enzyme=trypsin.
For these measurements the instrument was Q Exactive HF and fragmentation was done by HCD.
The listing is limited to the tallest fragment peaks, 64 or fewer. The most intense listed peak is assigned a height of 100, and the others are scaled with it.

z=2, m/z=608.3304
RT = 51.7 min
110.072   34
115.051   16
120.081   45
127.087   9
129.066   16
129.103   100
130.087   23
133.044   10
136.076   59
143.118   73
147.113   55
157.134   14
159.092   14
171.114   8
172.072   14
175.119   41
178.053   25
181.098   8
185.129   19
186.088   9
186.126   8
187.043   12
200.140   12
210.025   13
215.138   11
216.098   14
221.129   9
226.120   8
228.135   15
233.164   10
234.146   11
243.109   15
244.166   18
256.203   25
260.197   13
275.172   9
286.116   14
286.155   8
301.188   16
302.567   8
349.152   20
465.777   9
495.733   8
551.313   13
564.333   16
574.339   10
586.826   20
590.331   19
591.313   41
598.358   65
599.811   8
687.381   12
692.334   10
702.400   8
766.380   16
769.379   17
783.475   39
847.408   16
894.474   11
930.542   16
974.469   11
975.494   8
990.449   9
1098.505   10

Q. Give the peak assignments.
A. y1 +K = 147.113, y2 +P = 244.166, y3 +G = 301.188, y6 +PSI = 598.358, y8 +GK = 783.475, y9 +F = 930.542, y9²⁺ = 465.777, y11²⁺ +GN = 551.313, b1 +(+43.01)-A = 115.051, b2 +G = 172.072, b3 +N = 286.116, y1-H2O = 129.103, y1-NH3 = 130.087, p-NH3²⁺ = 599.811, immonium F = 120.081

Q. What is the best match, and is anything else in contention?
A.
- (+43.01)-AGNFGKPSIGPK (high, 90%)

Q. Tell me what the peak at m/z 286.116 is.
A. m/z 286.116, ion b3, the first 3 residues (AGN), charge 1+.